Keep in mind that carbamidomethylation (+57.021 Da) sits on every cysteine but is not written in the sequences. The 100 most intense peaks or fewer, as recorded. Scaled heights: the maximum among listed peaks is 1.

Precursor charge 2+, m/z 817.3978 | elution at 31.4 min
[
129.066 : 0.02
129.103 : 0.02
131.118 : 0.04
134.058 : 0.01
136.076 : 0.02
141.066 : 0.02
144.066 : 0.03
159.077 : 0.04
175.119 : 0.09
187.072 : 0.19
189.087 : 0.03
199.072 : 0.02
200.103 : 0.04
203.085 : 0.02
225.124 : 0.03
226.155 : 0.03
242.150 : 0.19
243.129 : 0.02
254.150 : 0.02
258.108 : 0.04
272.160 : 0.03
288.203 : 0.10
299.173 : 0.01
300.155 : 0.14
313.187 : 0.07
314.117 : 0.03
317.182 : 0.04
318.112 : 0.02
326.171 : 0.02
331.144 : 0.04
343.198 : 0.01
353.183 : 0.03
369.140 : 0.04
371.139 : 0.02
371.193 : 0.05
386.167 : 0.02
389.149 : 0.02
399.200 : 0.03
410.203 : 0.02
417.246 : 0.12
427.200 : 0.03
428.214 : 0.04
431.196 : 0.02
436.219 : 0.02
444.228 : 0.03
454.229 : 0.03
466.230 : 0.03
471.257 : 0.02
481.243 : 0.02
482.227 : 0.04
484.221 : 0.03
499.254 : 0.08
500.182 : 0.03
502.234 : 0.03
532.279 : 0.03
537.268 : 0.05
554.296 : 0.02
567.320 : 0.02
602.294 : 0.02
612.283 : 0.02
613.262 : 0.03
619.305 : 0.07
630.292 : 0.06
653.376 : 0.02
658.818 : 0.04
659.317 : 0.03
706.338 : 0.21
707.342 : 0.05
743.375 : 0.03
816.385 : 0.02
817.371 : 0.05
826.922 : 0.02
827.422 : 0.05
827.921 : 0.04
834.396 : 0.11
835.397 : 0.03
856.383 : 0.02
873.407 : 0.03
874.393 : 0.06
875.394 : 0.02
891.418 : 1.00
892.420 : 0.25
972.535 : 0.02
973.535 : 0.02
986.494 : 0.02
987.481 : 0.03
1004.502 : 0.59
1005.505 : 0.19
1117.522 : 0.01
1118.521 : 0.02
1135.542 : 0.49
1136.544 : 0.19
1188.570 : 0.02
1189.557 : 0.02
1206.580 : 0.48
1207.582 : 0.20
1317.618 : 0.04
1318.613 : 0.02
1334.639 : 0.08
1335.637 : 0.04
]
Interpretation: GELQAMLGQSSDELR (confident, 99%)
Calculated mass: 1632.7777 Da
Precursor error: +2.0 ppm
Backbone bonds with an ion: 13 of 14
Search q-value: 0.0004
Observed mass: 1632.781 Da
Stretches of unproven order: G1-E2
Fragment assignments:
mz,ion
175.119,y1
288.203,y2
417.246,y3
532.279,y4
619.305,y5
706.338,y6
834.396,y7
891.418,y8
1004.502,y9
1135.542,y10
1206.580,y11
1334.639,y12
187.072,b2
300.155,b3
428.214,b4
499.254,b5
630.292,b6
743.375,b7
873.407,y8-H2O
874.393,y8-NH3
986.494,y9-H2O
987.481,y9-NH3
1117.522,y10-H2O
1118.521,y10-NH3
1188.570,y11-H2O
1189.557,y11-NH3
1317.618,y12-NH3
658.818,y12-H2O++
410.203,b4-H2O
481.243,b5-H2O
482.227,b5-NH3
612.283,b6-H2O
613.262,b6-NH3
159.077,a2
272.160,a3
471.257,a5
602.294,a6
200.103,int(QA)
203.085,int(AM)
242.150,int(LQ)
299.173,int(LGQ)
313.187,int(LQA)
331.144,int(QAM)
353.183,int(ELQ-H2O)
371.193,int(ELQ)
444.228,int(LQAM)
659.317,y12-H2O++ M+1
707.342,y6 M+1
835.397,y7 M+1
875.394,y8-NH3 M+1
892.420,y8 M+1
1005.505,y9 M+1
1136.544,y10 M+1
1207.582,y11 M+1
1318.613,y12-NH3 M+1
1335.637,y12 M+1

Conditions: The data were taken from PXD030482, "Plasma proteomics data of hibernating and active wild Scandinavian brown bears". Sample source (organism): Ursus arctos arctos. Recorded for this sample: material: blood plasma (EDTA); extract: 50K MWCO filter permeate. Enzyme: trypsin. How were the spectra acquired? On Q Exactive HF, using HCD.